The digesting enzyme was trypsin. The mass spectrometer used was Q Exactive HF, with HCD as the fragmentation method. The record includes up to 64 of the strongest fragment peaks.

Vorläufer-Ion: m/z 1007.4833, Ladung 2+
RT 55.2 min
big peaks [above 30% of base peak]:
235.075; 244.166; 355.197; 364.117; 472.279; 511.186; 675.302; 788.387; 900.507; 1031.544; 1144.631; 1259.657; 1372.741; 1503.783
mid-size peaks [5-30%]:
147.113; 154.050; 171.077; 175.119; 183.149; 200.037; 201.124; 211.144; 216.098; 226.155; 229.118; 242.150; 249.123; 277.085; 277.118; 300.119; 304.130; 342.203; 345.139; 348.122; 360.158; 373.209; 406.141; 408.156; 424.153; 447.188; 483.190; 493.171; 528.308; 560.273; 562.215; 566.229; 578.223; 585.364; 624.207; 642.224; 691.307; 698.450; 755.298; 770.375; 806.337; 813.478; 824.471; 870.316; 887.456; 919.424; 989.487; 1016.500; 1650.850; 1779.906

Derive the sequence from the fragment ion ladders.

The 2+ precursor ion, m/z 1007.4833, has neutral mass 2012.952 Da.

Stepping through the y ions from the C-terminus, beginning from water plus a proton (19.018):
y1 147.113: +128.095 = K
y2 244.166: +97.053 = P
y3 373.209: +129.043 = E
y4 472.279: +99.070 = V
y5 585.364: +113.085 = L/I
y6 698.450: +113.086 = L/I
y7 813.478: +115.028 = D
y8 900.507: +87.029 = S
y9 1031.544: +131.037 = M
y10 1144.631: +113.087 = L/I
y11 1259.657: +115.026 = D
y12 1372.741: +113.084 = L/I
y13 1503.783: +131.042 = M
y14 1650.850: +147.067 = F
y15 1779.906: +129.056 = E
The last y ion falls 234.05 short of MH+, which corresponds to a gap (could be M(+15.99) + S, in either order)

b ladder (N-terminus first), start = proton (1.007):
b2 235.075: +234.068 = a gap (could be M(+15.99) + S, in either order)
b3 364.117: +129.042 = E
b4 511.186: +147.069 = F
b5 642.224: +131.038 = M

These steps get as far as [gap 234.068]EFMLDLMSDLLVEPK, leaving the gaps open. L = Leu or Ile.

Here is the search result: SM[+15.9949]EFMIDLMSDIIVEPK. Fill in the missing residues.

The gap of 234.068 is SM[+15.9949], calculated 234.067.
Calculated mass 2012.951 Da; observed 2012.952 Da.

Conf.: 99%
Labelled peaks:
ion	m/z
y1	147.113
b2-CH4SO	171.077
int(ID-CO)	201.124
y2-H2O	226.155
int(ID)	229.118
b2	235.075
y2	244.166
int(EF-CO)	249.123
int(M[+15.9949]E)	277.085
int(EF)	277.118
b3-CH4SO	300.119
int(IDL)	342.203
y3-H2O	355.197
int(MID)	360.158
b3	364.117
y3	373.209
int(M[+15.9949]EF-H2O)	406.141
int(EFM)	408.156
int(M[+15.9949]EF)	424.153
b4-CH4SO	447.188
y4	472.279
a4	483.190
b4-H2O	493.171
b4	511.186
y5	585.364
b5	642.224
y6	698.450
b7-CH4SO	806.337
y7	813.478
y8	900.507
b8-CH4SO	919.424
y9	1031.544
y10	1144.631
y11	1259.657
y12	1372.741
y13	1503.783
y14	1650.850
y15	1779.906